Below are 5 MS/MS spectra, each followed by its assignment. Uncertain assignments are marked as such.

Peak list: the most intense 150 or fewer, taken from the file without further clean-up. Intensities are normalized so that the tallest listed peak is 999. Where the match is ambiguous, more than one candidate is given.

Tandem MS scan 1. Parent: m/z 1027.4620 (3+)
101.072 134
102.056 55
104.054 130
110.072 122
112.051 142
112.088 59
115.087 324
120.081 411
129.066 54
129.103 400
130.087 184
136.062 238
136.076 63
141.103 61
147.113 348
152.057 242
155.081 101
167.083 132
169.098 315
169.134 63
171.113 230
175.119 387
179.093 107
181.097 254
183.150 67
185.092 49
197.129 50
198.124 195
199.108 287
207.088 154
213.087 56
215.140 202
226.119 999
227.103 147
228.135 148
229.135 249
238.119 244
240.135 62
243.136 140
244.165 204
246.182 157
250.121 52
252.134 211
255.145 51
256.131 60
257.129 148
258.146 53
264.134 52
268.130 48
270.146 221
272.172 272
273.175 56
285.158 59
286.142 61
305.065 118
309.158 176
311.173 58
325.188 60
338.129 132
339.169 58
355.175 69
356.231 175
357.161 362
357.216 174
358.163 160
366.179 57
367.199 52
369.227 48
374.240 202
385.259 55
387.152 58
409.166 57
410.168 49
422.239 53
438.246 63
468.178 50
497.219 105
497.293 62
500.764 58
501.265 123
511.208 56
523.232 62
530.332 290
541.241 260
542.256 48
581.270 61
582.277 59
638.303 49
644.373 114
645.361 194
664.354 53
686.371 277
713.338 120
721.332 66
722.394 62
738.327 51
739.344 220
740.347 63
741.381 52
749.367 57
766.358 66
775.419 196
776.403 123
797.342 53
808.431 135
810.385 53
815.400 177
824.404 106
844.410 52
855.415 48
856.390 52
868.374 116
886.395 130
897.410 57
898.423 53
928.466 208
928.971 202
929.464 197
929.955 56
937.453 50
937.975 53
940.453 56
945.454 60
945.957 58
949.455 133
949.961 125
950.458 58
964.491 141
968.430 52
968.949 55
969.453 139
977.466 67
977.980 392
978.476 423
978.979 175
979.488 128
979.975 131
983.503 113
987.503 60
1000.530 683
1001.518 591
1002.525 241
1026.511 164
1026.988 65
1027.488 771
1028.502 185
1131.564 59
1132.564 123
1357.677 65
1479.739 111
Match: LEDDGPTSAPTPATMGT(+79.97)PQMPQMNGVQVK picked at isotope +2
ID confidence: more likely than not, 65%
Close rivals: LEDDGPTSAPT(+79.97)PATMGTPQMPQMNGVQVK picked at isotope +2 - less likely, 10%; LEDDGPTSAPTPAT(+79.97)MGTPQMPQMNGVQVK picked at isotope +2 - less likely, 5%; LEDDGPTSAPT(+79.97)PATMGTPQMPQMN(+0.98)GVQVK picked at isotope +1 - less likely, 5%
Protein match: PTAB (ff-1, Q7RWZ1) | Species: Neurospora crassa | Observed mass: 3079.364 Da (M+2 peak)
Fragment matches for the leading candidate: 101.072 is imm. Q | 102.056 is imm. E | 104.054 is imm. M | 129.103 is y1-H2O | 130.087 is y1-NH3 | 147.113 is y1 | 215.140 is a2 | 243.136 is b2 | 246.182 is y2 | 356.231 is y3-H2O | 357.216 is y3-NH3 | 374.240 is y3 | 500.764 is y9++ | 501.265 is y9++ isotope | 530.332 is y5 | 644.373 is y6 | 775.419 is y7 | 797.342 is b8-H2O | 868.374 is b9-H2O | 886.395 is b9 | 983.503 is y9-NH3 | 1000.530 is y9 | 1131.564 is y10 | 1132.564 is y10 isotope

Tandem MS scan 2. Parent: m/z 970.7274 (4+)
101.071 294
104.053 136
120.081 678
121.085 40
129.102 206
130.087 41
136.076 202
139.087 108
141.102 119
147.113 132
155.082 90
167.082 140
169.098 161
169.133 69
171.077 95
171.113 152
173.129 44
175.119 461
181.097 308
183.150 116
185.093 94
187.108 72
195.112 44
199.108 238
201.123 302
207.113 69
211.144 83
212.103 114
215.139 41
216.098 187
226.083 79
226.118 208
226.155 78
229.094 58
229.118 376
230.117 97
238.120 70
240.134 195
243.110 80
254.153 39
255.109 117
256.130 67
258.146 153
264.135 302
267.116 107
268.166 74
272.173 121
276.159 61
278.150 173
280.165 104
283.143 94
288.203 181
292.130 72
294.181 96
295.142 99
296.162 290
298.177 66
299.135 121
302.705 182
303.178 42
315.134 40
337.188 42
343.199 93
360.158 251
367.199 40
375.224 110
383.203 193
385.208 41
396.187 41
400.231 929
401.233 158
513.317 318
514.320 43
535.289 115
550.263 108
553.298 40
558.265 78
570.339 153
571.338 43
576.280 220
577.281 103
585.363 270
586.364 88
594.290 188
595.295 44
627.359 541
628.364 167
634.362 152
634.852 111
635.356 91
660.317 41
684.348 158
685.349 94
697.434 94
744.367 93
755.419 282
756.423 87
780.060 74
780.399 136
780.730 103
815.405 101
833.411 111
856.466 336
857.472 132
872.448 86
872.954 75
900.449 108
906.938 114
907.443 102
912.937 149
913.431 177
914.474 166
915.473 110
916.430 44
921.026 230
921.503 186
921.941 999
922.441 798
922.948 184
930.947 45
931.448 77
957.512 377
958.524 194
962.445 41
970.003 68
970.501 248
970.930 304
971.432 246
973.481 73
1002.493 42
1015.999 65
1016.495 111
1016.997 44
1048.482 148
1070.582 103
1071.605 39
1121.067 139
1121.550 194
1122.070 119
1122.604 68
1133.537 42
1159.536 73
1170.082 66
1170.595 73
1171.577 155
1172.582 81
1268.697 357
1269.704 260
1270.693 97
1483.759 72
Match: TSQPPTPAAVS(+79.97)FGFQNNPTVSSVNTPTLTTQGGLPQR picked at isotope +2
ID confidence: less likely, 25%
Close rivals: TSQPPT(+79.97)PAAVSFGFQNNPTVSSVNTPTLTTQGGLPQR picked at isotope +2 - less likely, 20%; TS(+79.97)QPPTPAAVSFGFQNNPTVSSVNTPTLTTQGGLPQR picked at isotope +2 - less likely, 20%; T(+79.97)SQPPTPAAVSFGFQNNPTVSSVNTPTLTTQGGLPQR picked at isotope +2 - less likely, 10%
The peaks do not settle the modification site.
Observed mass: 3878.880 Da (M+2 peak)
Fragment matches for the leading candidate: 101.071 is imm. Q | 120.081 is imm. F | 121.085 is imm. F isotope | 171.077 is b2-H2O | 175.119 is y1 | 240.134 is int PAA | 243.110 is int QGG | 268.166 is int GLP | 278.150 is int PPT-H2O | 280.165 is int PTV-H2O | 296.162 is int PPT | 298.177 is int PTV | 299.135 is b3-H2O | 303.178 is y2 | 367.199 is int PTPA | 383.203 is y3-NH3 | 385.208 is int PTVS | 396.187 is b4-H2O | 400.231 is y3 | 401.233 is y3 isotope | 513.317 is y4 | 514.320 is y4 isotope | 535.289 is int PPTPAA | 570.339 is y5 | 571.338 is y5 isotope | 594.290 is b6-H2O | 595.295 is b6-H2O isotope | 627.359 is y6 | 628.364 is y6 isotope | 634.852 is y12++ | 635.356 is y12++ isotope | 755.419 is y7 | 756.423 is y7 isotope | 833.411 is b9-H2O | 856.466 is y8 | 857.472 is y8 isotope | 957.512 is y9 | 958.524 is y9 isotope | 1268.697 is y12 | 1269.704 is y12 isotope

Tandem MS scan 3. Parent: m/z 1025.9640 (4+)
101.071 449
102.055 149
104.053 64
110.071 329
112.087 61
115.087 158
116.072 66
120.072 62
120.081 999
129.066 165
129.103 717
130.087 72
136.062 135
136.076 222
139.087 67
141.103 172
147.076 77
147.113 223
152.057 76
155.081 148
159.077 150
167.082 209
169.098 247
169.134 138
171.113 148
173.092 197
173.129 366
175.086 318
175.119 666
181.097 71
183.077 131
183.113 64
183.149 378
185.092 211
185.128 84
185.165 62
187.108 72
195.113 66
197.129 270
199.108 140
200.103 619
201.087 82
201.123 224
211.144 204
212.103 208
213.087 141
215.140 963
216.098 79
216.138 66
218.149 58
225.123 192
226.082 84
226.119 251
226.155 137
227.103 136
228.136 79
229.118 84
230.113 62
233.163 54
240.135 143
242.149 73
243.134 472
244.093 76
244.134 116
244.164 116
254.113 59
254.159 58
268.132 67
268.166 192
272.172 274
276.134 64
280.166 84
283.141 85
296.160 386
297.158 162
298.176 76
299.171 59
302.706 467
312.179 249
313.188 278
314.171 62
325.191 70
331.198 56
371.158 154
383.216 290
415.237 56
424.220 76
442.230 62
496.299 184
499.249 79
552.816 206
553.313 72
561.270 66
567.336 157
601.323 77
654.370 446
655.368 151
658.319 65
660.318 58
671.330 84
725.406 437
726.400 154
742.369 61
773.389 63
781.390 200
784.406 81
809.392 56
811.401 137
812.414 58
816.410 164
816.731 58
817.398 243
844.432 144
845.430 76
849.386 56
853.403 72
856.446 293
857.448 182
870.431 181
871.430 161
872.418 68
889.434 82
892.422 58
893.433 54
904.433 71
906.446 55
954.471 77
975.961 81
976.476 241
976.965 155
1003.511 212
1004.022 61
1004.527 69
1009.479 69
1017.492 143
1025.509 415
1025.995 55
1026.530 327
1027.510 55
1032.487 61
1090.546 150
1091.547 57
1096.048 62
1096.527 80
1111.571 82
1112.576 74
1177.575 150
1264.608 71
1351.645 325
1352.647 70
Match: EIAQPTGDKTAAQFSVS(+79.97)PS(+79.97)TFQ(+0.98)SPISSSSFMASALAHR
ID confidence: less likely, 30%
Close rivals: EIAQPTGDKT(+79.97)AAQFSVS(+79.97)PSTFQSPISSSSFMASALAHR picked at isotope +1 - less likely, 10%; EIAQPT(+79.97)GDKTAAQFSVS(+79.97)PSTFQSPISSSSFMASALAHR picked at isotope +1 - less likely, 10%; EIAQPTGDKT(+79.97)AAQFSVSPSTFQS(+79.97)PISSSSFMASALAHR picked at isotope +1 - less likely, 5%
Observed mass: 4099.827 Da
Fragment matches for the leading candidate: 101.071 is imm. Q | 102.055 is a1 | 104.053 is imm. M | 110.071 is imm. H | 112.087 is imm. R-NH3 | 120.081 is imm. F | 175.119 is y1 | 212.103 is int ASA-H2O | 215.140 is a2 | 225.123 is b2-H2O | 230.113 is int ASA | 243.134 is b2 | 280.166 is int SPI-H2O | 296.160 is b3-H2O | 297.158 is int AQP | 298.176 is int SPI | 312.179 is y2 | 313.188 is int IAQ | 314.171 is b3 | 371.158 is int PTGD | 383.216 is y3 | 424.220 is b4-H2O | 442.230 is b4 | 496.299 is y4 | 499.249 is int PTGDK | 567.336 is y5 | 654.370 is y6 | 655.368 is y6 isotope | 725.406 is y7 | 773.389 is b15++ | 781.390 is y15++ | 856.446 is y8 | 857.448 is y8 isotope | 889.434 is y17++ | 1003.511 is y9 | 1090.546 is y10 | 1091.547 is y10 isotope | 1096.527 is y21-H3PO4++ | 1177.575 is y11 | 1264.608 is y12 | 1351.645 is y13 | 1352.647 is y13 isotope

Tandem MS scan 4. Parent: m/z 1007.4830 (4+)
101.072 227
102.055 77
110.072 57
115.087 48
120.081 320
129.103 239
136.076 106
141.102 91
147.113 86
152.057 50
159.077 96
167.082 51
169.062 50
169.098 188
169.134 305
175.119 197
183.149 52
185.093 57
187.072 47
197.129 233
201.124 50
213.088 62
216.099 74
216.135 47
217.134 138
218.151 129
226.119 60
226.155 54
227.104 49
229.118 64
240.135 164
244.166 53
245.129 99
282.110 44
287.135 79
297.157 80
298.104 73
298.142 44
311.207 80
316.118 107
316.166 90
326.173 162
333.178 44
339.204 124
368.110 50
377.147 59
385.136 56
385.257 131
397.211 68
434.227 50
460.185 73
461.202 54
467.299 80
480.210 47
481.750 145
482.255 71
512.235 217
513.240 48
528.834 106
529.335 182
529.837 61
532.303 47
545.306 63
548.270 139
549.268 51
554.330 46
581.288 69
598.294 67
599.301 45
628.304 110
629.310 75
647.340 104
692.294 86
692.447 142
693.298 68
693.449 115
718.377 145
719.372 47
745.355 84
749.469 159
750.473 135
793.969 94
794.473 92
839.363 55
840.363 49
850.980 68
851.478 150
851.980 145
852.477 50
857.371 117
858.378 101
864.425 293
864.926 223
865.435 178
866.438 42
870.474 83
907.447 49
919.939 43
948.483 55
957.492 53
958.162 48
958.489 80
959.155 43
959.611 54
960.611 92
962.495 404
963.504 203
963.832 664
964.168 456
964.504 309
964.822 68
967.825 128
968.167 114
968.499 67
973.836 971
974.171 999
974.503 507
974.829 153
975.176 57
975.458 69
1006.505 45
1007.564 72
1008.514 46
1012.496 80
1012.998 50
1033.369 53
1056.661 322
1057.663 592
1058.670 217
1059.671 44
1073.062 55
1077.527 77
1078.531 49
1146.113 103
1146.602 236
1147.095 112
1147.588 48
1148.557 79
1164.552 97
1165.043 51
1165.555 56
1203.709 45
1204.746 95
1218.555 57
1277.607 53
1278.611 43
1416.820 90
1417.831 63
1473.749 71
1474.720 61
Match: TGQSATSNRPM(+15.99)S(+79.97)PASITSQSKPAAVPVEADPFAVNTDAK picked at isotope +2
ID confidence: less likely, 30%
Close rivals: TGQS(+79.97)ATSNRPM(+15.99)SPASITSQSKPAAVPVEADPFAVNTDAK picked at isotope +2 - less likely, 10%; TGQSATSNRPM(+15.99)SPASITS(+79.97)QSKPAAVPVEADPFAVNTDAK picked at isotope +2 - less likely, 10%; TGQSATSNRPM(+15.99)SPASITSQS(+79.97)KPAAVPVEADPFAVNTDAK picked at isotope +2 - less likely, 10%
The peaks do not settle the modification site.
Observed mass: 4025.903 Da (M+2 peak)
Fragment matches for the leading candidate: 101.072 is imm. Q | 102.055 is imm. E | 120.081 is imm. F | 129.103 is y1-H2O | 147.113 is y1 | 159.077 is b2 | 201.124 is y2-NH3 | 218.151 is y2 | 287.135 is b3 | 333.178 is y3 | 434.227 is y4 | 481.750 is y9++ | 482.255 is y9++ isotope | 548.270 is y5 | 549.268 is y5 isotope | 647.340 is y6 | 718.377 is y7 | 962.495 is y9 | 963.504 is y9 isotope | 964.504 is y9 2nd isotope | 1077.527 is y10 | 1078.531 is y10 isotope | 1148.557 is y11 | 1218.555 is b24-NH3++ | 1277.607 is y12 | 1278.611 is y12 isotope

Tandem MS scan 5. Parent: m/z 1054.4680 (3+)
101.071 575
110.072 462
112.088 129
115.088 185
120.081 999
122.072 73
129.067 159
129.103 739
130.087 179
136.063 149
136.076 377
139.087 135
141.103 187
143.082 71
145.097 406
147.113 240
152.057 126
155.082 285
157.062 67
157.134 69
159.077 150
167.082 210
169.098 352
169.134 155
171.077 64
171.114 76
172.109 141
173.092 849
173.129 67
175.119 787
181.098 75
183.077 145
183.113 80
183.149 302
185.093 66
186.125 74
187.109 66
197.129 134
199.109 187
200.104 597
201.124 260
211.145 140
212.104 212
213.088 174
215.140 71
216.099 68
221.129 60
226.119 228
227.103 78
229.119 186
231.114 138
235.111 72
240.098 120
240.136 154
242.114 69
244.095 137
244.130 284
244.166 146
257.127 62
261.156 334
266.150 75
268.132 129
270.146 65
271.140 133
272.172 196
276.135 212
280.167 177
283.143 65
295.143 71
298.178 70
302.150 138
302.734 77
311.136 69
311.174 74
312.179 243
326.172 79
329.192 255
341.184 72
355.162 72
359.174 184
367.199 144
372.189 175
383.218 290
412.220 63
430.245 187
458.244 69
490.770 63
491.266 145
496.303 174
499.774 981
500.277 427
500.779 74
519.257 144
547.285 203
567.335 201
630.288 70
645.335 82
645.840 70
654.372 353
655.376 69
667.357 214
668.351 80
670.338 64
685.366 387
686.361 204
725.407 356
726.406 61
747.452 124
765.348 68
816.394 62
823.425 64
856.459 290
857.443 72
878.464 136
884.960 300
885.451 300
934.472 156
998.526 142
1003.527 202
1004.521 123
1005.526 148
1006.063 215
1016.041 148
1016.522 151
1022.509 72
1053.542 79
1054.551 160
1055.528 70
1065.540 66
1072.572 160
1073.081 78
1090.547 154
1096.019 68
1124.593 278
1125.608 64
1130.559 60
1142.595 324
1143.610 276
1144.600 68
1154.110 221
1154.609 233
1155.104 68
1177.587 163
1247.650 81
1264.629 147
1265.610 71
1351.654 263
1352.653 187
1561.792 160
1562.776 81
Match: TAAQFSVS(+79.97)PSTFQS(+79.97)PISSSSFMASALAHR picked at isotope +1
ID confidence: about even, 50%
Close rivals: TAAQFS(+79.97)VSPSTFQS(+79.97)PISSSSFMASALAHR picked at isotope +1 - less likely, 20%; TAAQFS(+79.97)VS(+79.97)PSTFQSPISSSSFMASALAHR picked at isotope +1 - less likely, 5%; TAAQFSVSPS(+79.97)TFQS(+79.97)PISSSSFMASALAHR picked at isotope +1 - less likely, 5%
The peaks do not settle the modification site.
Protein match: 2-oxoglutarate reductase (NCU01439, Q7RWH3) | Species: Neurospora crassa | Observed mass: 3160.382 Da (M+1 peak)
Fragment matches for the leading candidate: 101.071 is imm. Q | 110.072 is imm. H | 112.088 is imm. R-NH3 | 120.081 is imm. F | 145.097 is a2 | 155.082 is b2-H2O | 173.092 is b2 | 175.119 is y1 | 226.119 is b3-H2O | 240.136 is y4-NH3++ | 244.130 is b3 | 271.140 is int AAQ | 280.167 is int PIS-H2O | 298.178 is int PIS | 312.179 is y2 | 355.162 is b4-NH3 | 372.189 is b4 | 383.218 is y3 | 491.266 is a5 | 496.303 is y4 | 519.257 is b5 | 567.335 is y5 | 654.372 is y6 | 655.376 is y6 isotope | 725.407 is y7 | 726.406 is y7 isotope | 856.459 is y8 | 1003.527 is y9 | 1090.547 is y10 | 1096.019 is y21-H3PO4++ | 1177.587 is y11 | 1264.629 is y12 | 1351.654 is y13 | 1352.653 is y13 isotope | 1561.792 is y15

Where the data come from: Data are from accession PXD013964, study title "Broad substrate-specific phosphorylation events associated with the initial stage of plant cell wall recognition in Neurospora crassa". The sample comes from Neurospora crassa. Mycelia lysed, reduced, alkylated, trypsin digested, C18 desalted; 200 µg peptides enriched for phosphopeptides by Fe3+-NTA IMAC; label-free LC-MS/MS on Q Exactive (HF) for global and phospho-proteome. Enzyme: trypsin.